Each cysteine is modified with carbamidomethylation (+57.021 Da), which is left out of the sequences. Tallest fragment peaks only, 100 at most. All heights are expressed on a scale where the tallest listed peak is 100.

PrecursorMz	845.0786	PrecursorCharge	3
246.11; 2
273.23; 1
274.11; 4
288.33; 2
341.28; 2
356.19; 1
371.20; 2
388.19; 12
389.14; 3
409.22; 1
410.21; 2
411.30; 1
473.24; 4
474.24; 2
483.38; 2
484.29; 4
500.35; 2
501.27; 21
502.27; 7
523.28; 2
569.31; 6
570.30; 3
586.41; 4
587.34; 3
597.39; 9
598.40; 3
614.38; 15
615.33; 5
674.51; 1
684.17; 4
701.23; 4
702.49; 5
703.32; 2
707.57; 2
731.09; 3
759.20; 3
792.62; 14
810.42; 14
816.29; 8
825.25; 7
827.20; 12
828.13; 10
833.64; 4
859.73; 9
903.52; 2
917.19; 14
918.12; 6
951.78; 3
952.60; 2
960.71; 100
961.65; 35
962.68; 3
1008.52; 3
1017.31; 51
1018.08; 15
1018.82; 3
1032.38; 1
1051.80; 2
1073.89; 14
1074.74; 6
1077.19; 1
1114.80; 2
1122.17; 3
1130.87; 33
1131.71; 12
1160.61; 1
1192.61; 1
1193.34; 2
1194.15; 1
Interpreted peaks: {"859.73": "y15 2+", "917.19": "y16 2+ +D", "960.71": "y17 2+ +S", "1017.31": "y18 2+ +I", "1073.89": "y19 2+ +L", "1130.87": "y20 2+ +N", "274.11": "b2 +CL", "388.19": "b3 +N", "501.27": "b4 +L", "614.38": "b5 +I", "701.23": "b6 +S", "816.29": "b7 +D", "484.29": "b4-NH3", "597.39": "b5-NH3", "246.11": "a2", "473.24": "a4", "389.14": "b3 iso1", "502.27": "b4 iso1", "598.40": "b5-NH3 iso1", "615.33": "b5 iso1"}
Leading candidate: CLNLISDS[Formyl]NINNSSVAEKEEIR
P(correct): 40%
Next best: CLNLISDSNINNSS[Formyl]VAEKEEIR, 25%; CLNLISDSNINNS[Formyl]SVAEKEEIR, 20%
Too few site-determining ions to place the modification firmly.
Source protein: SWI/SNF complex subunit SWI3 (SWI3, P32591)
Protein positions: 743-764
Neutral mass: 2532.214 Da

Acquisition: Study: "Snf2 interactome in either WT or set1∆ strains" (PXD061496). The sample was obtained from Saccharomyces cerevisiae. Recorded for this sample: material: Snf2-GFP affinity purification; extract: GFP nanobody pull-down, in-gel trypsin digest. The proteins were cleaved with trypsin. Data acquired on Orbitrap Fusion. MS2 resolution: low (0.5 m/z tolerance).